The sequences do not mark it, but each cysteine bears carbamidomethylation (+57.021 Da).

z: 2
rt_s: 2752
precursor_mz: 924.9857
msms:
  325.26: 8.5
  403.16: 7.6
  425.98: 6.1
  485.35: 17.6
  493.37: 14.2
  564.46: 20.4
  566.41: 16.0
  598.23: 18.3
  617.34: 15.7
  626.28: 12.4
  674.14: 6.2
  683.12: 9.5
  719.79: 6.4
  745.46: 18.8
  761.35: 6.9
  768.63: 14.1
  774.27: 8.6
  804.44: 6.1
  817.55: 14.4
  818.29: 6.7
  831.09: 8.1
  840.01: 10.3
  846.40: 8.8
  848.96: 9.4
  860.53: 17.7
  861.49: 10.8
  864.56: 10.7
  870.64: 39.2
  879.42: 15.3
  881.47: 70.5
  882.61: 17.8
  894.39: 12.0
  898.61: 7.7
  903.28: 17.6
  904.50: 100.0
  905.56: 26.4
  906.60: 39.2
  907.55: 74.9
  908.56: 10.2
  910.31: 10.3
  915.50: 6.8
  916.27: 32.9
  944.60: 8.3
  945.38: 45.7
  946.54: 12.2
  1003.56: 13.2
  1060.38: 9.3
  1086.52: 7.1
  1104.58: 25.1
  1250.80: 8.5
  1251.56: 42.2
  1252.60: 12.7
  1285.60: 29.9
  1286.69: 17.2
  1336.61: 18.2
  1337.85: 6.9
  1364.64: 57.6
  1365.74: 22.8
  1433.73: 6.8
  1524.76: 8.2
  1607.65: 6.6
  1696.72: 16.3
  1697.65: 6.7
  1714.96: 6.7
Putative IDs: {"SQSVR(+6)PGADVTFICTAK(+6)": "almost certain, 99%"}
Modified residues: a heavy SILAC label on R5 and a heavy SILAC label on K17; Molecular formula: C66[13C]12H129N23O26S; Calculated mass: 1847.9602 Da; Intensity explained: 62%; Protein: Basement membrane-specific heparan sulfate proteoglycan core protein (Hspg2, Q05793); Species: Mus musculus
Peaks accounted for: b9 at 904.50; y16++ at 881.47; b13 at 1364.64; y8 at 945.38; b12 at 1251.56; p-H2O++ at 916.27; y12 at 1285.60; b9 iso1 at 905.56; b11 at 1104.58; b13 iso1 at 1365.74; b5 at 564.46; y6 at 745.46; y5 at 598.23; y4 at 485.35; y12 iso1 at 1286.69; b16 at 1696.72; y10++ at 566.41; y15++ at 817.55; b10 at 1003.56; b12 iso1 at 1252.60; b12++ at 626.28; y8 iso1 at 946.54; b16++ at 848.96; y9 at 1060.38; y7 at 846.40; y14++ at 774.27; y3 at 325.26; b14 at 1524.76; b11-H2O at 1086.52; a8 at 761.35; b16 iso1 at 1697.65; b15-H2O at 1607.65; b15-H2O++ at 804.44

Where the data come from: This sample is of Mus musculus origin. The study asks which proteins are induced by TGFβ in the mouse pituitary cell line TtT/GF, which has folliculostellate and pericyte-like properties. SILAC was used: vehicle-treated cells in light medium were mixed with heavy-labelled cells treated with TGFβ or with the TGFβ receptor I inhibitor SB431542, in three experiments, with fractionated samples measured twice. The enzyme used for digestion was trypsin. Which instrument? LTQ Orbitrap. Expect fragment mass errors of up to 0.5 m/z.